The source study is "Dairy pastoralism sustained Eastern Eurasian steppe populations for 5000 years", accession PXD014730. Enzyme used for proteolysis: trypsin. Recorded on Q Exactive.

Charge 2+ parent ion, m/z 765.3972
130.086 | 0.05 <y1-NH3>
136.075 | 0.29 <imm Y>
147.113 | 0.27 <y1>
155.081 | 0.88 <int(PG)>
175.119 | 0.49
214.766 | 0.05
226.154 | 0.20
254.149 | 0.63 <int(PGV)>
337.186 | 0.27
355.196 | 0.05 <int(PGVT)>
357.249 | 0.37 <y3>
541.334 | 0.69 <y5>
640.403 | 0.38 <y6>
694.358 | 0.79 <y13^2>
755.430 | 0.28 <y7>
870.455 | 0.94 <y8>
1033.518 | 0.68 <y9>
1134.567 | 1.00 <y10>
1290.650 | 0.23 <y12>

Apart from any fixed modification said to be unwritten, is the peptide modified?
None to report.

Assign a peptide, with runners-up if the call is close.
* AAPGVTYDDVPSPLK (near certain)